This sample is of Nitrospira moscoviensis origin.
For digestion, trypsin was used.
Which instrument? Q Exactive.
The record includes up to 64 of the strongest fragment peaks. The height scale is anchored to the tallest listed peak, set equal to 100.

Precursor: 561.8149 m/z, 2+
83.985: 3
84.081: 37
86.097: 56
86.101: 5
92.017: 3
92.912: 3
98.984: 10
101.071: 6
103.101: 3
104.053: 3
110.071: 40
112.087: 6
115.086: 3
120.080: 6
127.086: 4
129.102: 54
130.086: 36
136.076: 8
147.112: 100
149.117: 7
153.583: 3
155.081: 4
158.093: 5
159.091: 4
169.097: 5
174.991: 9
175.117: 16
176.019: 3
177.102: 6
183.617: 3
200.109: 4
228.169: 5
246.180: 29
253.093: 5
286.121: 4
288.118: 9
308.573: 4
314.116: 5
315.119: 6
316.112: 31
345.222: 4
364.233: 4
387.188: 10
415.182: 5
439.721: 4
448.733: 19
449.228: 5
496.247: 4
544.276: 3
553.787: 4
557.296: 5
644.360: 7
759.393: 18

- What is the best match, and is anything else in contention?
  * LLHDAVEAVR - 0.98

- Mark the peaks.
  imm(L/I) 86.097
imm(H) 110.071
imm(R-NH3) 112.087
y1-NH3 158.093
y1 175.117
y3 345.222
b3 364.233
int(DAVE) 415.182
y8-H2O++ 439.721
y8++ 448.733
y6 644.360
y7 759.393

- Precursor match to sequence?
  Calculation gives m/z 561.8169, hence an error of -3.6 ppm.

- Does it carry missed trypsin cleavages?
  Count: 0.

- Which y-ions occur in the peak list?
  y1, y3, y6, y7 and y8.